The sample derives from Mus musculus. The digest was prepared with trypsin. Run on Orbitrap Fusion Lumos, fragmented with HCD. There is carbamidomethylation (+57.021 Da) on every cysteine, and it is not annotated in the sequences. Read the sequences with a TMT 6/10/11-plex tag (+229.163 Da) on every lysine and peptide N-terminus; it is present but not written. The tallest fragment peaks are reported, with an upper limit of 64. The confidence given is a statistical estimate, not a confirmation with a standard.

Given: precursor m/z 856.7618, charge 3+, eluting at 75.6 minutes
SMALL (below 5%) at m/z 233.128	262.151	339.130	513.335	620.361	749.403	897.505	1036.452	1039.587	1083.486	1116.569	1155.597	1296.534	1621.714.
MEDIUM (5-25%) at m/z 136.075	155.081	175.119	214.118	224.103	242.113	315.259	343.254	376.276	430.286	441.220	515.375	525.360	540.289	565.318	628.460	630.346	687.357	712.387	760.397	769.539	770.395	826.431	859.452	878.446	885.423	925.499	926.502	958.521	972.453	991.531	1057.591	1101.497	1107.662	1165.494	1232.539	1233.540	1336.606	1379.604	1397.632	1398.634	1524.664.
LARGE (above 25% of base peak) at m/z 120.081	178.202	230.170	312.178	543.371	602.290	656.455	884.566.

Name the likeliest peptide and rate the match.
#1 ISLLLDPGSFMESDM(ox)FVEHR: 99%

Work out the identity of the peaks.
[(120.081, "immonium F"), (155.081, "internal PG"), (175.119, "y1"), (224.103, "internal PGS-18"), (230.170, "intact tag"), (242.113, "internal PGS"), (312.178, "y2"), (315.259, "a1"), (343.254, "b1"), (430.286, "b2"), (441.220, "y3"), (515.375, "a3"), (525.360, "b3-18"), (540.289, "y4"), (543.371, "b3"), (628.460, "a4"), (656.455, "b4"), (687.357, "y5"), (769.539, "b5"), (770.395, "y6-64"), (884.566, "b6"), (885.423, "y7-64"), (972.453, "y8-64"), (1036.452, "y8"), (1101.497, "y9-64"), (1107.662, "b9-18"), (1165.494, "y9"), (1232.539, "y10-64"), (1233.540, "y10-64 M+1"), (1296.534, "y10"), (1379.604, "y11-64")]

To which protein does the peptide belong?
Propionyl-CoA carboxylase beta chain, mitochondrial (Pccb, Q99MN9), residues 72 to 91.

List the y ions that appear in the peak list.
y1, y2, y3, y4, y5, y8, y9 and y10.

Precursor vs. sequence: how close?
Calculated m/z: 856.7607; error: +1.3 ppm.